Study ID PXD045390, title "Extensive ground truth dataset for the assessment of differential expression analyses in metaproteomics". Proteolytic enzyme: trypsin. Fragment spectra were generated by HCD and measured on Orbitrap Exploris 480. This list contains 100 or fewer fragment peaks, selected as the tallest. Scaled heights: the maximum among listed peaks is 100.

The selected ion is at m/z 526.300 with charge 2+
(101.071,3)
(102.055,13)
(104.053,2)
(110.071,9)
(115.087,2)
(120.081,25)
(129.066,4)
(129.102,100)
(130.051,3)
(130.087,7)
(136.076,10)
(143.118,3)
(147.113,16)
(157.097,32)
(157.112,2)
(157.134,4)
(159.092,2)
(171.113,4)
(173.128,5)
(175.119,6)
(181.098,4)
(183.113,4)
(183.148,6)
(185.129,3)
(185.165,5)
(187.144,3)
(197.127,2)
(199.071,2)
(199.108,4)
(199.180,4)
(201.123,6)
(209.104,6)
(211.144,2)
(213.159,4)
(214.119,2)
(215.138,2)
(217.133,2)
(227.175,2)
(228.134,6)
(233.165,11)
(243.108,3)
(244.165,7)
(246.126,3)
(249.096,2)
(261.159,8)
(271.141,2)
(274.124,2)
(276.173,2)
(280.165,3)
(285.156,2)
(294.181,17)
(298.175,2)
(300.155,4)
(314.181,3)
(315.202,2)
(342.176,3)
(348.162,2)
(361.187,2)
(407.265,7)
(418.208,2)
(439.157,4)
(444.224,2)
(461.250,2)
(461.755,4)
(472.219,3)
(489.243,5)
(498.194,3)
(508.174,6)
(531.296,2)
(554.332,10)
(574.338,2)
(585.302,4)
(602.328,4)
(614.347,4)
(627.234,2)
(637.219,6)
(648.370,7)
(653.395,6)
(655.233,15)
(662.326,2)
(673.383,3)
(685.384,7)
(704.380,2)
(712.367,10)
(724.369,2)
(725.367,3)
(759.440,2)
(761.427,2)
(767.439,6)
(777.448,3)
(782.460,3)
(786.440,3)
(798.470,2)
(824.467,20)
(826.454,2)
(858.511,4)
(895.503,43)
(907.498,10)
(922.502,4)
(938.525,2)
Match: GVAGNVFIFK - high, 99%
Molecular formula: C51H78N12O12
Intensity explained: 54%
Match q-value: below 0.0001
Residues whose order the peaks leave open: G1-V2
Peak labels:
* 147.113 = y1
* 294.181 = y2
* 407.265 = y3
* 554.332 = y4
* 653.395 = y5
* 767.439 = y6
* 824.467 = y7
* 895.503 = y8
* 157.097 = b2
* 228.134 = b3
* 285.156 = b4
* 130.087 = y1-NH3
* 276.173 = y2-H2O
* 129.102 = a2
* 101.071 = int. AG-CO
* 129.066 = int. AG
* 143.118 = int. VA-CO
* 171.113 = int. VA
* 214.119 = int. NV
* 233.165 = int. FI-CO
* 243.108 = int. AGN
* 261.159 = int. FI
* 271.141 = int. GNV
* 342.176 = int. VAGN
* 361.187 = int. NVF
* 418.208 = int. GNVF
* 120.081 = imm. F
Probable second peptide in the scan: HADDSEPLSM[Oxidation]LAFK (3+, m/z 526.25): b2 209.104, b4 439.157, b6 655.233, y6 712.367, y8 922.502